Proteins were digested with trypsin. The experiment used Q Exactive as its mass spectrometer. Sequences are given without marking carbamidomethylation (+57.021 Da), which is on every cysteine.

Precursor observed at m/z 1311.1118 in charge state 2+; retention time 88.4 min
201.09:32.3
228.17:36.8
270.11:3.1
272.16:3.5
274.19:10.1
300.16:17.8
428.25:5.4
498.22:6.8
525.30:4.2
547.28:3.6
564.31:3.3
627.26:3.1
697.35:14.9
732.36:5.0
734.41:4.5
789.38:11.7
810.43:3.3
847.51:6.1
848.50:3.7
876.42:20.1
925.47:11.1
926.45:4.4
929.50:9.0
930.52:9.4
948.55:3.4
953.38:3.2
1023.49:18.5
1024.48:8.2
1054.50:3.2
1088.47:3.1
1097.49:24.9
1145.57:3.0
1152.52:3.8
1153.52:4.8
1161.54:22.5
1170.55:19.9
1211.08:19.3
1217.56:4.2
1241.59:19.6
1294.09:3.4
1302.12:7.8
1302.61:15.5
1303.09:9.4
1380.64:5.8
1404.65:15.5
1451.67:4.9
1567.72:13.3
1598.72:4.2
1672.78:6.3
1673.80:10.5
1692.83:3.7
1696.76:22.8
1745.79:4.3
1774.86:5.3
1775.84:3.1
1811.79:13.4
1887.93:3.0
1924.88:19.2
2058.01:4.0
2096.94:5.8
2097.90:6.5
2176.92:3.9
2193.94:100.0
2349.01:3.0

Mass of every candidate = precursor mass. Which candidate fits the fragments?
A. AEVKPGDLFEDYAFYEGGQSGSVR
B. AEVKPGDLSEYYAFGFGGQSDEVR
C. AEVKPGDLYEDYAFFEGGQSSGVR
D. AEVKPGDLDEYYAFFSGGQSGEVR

Option D: AEVKPGDLDEYYAFFSGGQSGEVR. Count of matched b and y ions: 16 for A, 15 for B, 24 for C and 31 for D.

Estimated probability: 0.99
Annotation:
274.19: y2 +VR
547.28: y5 +SGE
732.36: y7 +GQ
789.38: y8 +G
876.42: y9 +S
1023.49: y10 +F
1170.55: y11 +F
1241.59: y12 +A
1404.65: y13 +Y
1567.72: y14 +Y
1696.76: y15 +E
1811.79: y16 +D
1924.88: y17 +L
2096.94: y19 +GD
2193.94: y20 +P
1097.49: y20^2
1161.54: y21^2 +K
1211.08: y22^2 +V
201.09: b2 +AE
300.16: b3 +V
428.25: b4 +K
525.30: b5 +P
697.35: b7 +GD
810.43: b8 +L
925.47: b9 +D
1054.50: b10 +E
1217.56: b11 +Y
1380.64: b12 +Y
1451.67: b13 +A
1598.72: b14 +F
1745.79: b15 +F
1152.52: y11-H2O
1153.52: y11-NH3
2176.92: y20-NH3
1088.47: y20-H2O^2
564.31: b6-H2O
272.16: a3
1302.12: prec-H2O^2
1302.61: prec-NH3^2
228.17: int(VK)
270.11: int(PGD)
498.22: int(PGDLD)
627.26: int(PGDLDE)